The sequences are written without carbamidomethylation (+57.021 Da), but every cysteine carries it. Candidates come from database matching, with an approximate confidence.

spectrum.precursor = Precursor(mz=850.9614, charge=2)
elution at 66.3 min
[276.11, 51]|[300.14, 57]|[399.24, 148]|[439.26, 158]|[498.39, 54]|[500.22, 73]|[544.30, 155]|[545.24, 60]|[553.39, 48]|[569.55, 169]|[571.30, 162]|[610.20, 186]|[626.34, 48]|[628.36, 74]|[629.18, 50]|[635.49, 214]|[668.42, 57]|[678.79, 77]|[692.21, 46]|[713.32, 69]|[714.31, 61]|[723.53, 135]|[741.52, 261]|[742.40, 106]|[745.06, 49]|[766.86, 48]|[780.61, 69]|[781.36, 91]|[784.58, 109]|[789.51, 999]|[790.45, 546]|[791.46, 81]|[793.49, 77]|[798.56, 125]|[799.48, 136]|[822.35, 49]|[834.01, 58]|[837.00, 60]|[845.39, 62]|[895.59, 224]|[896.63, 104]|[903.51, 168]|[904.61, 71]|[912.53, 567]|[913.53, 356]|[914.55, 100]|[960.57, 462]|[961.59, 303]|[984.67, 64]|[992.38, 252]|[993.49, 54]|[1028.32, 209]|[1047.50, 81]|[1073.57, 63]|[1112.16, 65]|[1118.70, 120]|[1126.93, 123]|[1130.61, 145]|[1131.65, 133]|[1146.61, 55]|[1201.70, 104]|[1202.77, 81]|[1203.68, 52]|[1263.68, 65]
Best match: SWLIAGLGNPGPVYTR
Estimated confidence: 99%
Chemical formula: C79H121N21O21
Matched intensity: 63%
Backbone bonds with an ion: 9 of 15
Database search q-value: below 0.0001
Order not shown by the fragments: S1-I4, P10-G11, P12-V13, T15-R16
Fragment annotation: 276.11: y2; 439.26: y3; 635.49: y5; 789.51: y7; 903.51: y8; 960.57: y9; 1073.57: y10; 1130.61: y11; 1201.70: y12; 500.22: b4; 571.30: b5; 628.36: b6; 741.52: b7; 798.56: b8; 912.53: b9; 553.39: b5-H2O; 723.53: b7-H2O; 780.61: b8-H2O; 895.59: b9-NH3; 1146.61: b12-NH3; 742.40: b7 M+1; 790.45: y7 M+1; 896.63: b9-NH3 M+1; 904.61: y8 M+1; 913.53: b9 M+1; 961.59: y9 M+1; 1202.77: y12 M+1

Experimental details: Organism: Cutibacterium granulosum DSM 20700. The enzyme used for digestion was trypsin. These are CID spectra acquired on Orbitrap Fusion Lumos. Expect fragment mass errors of up to 0.5 m/z.